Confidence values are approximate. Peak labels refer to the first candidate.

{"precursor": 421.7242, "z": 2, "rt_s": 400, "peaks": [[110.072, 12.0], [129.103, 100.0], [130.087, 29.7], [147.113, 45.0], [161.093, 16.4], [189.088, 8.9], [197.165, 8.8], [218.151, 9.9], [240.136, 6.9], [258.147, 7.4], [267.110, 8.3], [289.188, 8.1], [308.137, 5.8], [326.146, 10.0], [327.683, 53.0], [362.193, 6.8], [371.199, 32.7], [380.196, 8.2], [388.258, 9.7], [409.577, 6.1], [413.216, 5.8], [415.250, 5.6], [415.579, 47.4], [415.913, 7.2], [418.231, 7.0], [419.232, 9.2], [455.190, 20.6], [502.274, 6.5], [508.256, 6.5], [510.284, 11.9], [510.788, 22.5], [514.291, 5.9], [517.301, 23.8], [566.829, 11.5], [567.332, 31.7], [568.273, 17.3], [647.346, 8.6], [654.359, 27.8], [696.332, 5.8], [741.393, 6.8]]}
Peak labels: 147.11 y1 +K | 388.26 y3 +LQ | 517.30 y4 +E | 654.36 y5 +H | 327.68 y5^2 | 741.39 y6 +S | 371.20 y6^2 | 189.09 b2 +TS | 326.15 b3 +H | 455.19 b4 +E | 568.27 b5 +L | 696.33 b6 +Q | 129.10 y1-H2O | 130.09 y1-NH3 | 258.15 y2-NH3 | 362.19 y6-H2O^2 | 308.14 b3-H2O | 161.09 a2 | 267.11 internal HE | 380.20 internal HEL | 508.26 internal HELQ | 110.07 imm(H)
Proposed sequence: TSHELQK
Est. probability: 99%
Modified residues: none
Chemical formula: C35H59N11O13
Error: +5.3 ppm
Intensity explained: 68%
Bond coverage: 6 of 6
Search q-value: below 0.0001
Neutral mass: 841.434 Da

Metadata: Species in the dataset: Nitratidesulfovibrio vulgaris str. Hildenborough and Methanococcus maripaludis S2. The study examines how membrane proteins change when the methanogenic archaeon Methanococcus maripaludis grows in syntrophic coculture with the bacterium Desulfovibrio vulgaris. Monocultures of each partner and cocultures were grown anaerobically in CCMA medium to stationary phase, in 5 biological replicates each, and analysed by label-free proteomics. Sample details: material: whole cells; medium: CCMA medium, anaerobic, 37 °C; time: stationary phase. The protease used was trypsin. Fragment spectra were generated by HCD and measured on Orbitrap Exploris 480.